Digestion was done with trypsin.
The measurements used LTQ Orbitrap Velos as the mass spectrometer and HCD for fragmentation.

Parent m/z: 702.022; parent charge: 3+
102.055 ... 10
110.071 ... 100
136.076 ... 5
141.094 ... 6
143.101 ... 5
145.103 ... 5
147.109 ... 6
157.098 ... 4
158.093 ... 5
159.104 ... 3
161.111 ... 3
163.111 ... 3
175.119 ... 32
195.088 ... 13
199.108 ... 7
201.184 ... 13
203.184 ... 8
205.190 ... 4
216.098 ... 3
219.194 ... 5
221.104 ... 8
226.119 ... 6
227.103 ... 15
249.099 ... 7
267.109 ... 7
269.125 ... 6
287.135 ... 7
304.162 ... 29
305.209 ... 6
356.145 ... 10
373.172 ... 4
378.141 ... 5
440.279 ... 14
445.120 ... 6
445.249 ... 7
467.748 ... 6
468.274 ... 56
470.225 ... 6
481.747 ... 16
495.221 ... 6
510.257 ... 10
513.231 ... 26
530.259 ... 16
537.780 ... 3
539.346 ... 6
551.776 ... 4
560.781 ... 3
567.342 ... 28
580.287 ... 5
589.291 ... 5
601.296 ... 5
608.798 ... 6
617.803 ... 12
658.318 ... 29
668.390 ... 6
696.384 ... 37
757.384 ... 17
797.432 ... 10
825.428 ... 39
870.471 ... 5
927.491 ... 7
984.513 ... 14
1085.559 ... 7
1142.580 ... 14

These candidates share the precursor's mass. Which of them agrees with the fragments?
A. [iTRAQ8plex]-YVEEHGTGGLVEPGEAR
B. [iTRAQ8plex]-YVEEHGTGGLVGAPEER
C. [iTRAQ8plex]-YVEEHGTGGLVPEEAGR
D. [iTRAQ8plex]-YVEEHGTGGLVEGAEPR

B
Totals of matched b and y ions: 17 for A, 20 for B, 17 for C and 17 for D.

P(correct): 0.99
Identified fragments: 102.06 (imm E) | 110.07 (imm H) | 136.08 (imm Y) | 157.10 (internal VG) | 158.09 (y1-NH3) | 175.12 (y1) | 195.09 (internal HG) | 199.11 (internal PE-CO) | 216.10 (internal GTG) | 226.12 (internal GAP) | 227.10 (internal PE) | 249.10 (internal EH-H2O) | 267.11 (internal EH) | 287.14 (y2-NH3) | 304.16 (y2) | 305.21 (tag ion) | 356.15 (internal PEE) | 440.28 (a1) | 468.27 (b1) | 470.23 (y14^3) | 481.75 (b5^2) | 495.22 (internal VEEH) | 510.26 (b6^2) | 513.23 (y4-NH3) | 530.26 (y4) | 539.35 (a2) | 551.78 (b7-H2O^2) | 560.78 (b7^2) | 567.34 (b2) | 580.29 (b8-H2O^2) | 589.29 (b8^2) | 601.30 (y5) | 608.80 (b9-H2O^2) | 617.80 (b9^2) | 658.32 (y6) | 668.39 (a3) | 696.38 (b3) | 757.38 (y7) | 797.43 (a4) | 825.43 (b4) | 870.47 (y8) | 927.49 (y9) | 984.51 (y10) | 1085.56 (y11) | 1142.58 (y12)